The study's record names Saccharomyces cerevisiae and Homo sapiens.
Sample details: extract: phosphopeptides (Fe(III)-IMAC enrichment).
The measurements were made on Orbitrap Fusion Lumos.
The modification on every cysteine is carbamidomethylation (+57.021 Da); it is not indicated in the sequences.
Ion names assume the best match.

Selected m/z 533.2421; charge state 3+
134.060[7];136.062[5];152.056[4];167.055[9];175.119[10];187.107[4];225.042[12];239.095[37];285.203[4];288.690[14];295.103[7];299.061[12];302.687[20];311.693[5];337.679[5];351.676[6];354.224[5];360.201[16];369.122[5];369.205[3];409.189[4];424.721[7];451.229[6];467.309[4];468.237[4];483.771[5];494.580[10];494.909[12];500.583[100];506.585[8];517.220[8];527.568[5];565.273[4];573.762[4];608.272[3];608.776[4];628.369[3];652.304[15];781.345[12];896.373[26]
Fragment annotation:
175.119: y(1)
285.203: b(2)
302.687: b(5)-H3PO4(2+)
351.676: b(5)(2+)
354.224: b(3)-H3PO4
360.201: b(6)-H3PO4(2+)
409.189: b(6)(2+)
424.721: b(7)-H3PO4(2+)
451.229: y(3)
467.309: b(4)-H3PO4
468.237: b(8)-H3PO4(2+)
500.583: precursor-H3PO4(3+)
527.568: precursor-NH3(3+)
573.762: y(9)(2+)
608.272: y(10)-H3PO4(2+)
608.776: y(10)-H3PO4(2+) 13C
652.304: y(5)
781.345: y(6)
896.373: y(7)
Peptide call: RKS[+79.9663]IHDESNFER
Posterior probability: 0.99
Competing matches: none close
Modified residues: phosphorylation on S3
Theoretical neutral mass: 1596.7046 Da
Share of listed intensity explained: 59%
Measured neutral mass: 1596.704 Da